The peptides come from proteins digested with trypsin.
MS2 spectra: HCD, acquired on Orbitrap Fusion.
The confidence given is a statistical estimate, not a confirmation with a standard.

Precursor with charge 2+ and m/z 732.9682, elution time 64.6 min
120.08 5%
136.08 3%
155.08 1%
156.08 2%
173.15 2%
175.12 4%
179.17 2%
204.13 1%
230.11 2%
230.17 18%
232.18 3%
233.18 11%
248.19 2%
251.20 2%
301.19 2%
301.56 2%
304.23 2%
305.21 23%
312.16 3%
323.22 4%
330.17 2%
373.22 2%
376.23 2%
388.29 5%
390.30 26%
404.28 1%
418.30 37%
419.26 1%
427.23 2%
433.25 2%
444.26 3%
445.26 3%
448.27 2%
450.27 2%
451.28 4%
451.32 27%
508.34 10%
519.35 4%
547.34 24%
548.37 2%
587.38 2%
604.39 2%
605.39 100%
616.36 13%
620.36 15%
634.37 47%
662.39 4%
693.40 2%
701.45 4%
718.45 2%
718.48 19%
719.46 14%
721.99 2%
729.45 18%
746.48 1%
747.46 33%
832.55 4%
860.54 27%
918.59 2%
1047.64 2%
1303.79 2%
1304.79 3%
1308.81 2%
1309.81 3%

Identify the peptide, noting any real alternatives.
{"[TMTpro]-IESILPGK[TMTpro]": 0.99}

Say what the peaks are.
y1 at 451.32; y2 at 508.34; y3 at 605.39; y4 at 718.48; y6 at 918.59; y7 at 1047.64; b1 at 418.30; b2 at 547.34; b3 at 634.37; b4 at 747.46; b5 at 860.54; y3-H2O at 587.38; y4-NH3 at 701.45; b3-H2O at 616.36; b4-H2O at 729.45; a1 at 390.30; a2 at 519.35; a4 at 719.46; a5 at 832.55; PG internal at 155.08; ESI-H2O internal at 312.16; ESI internal at 330.17; whole tag at 305.21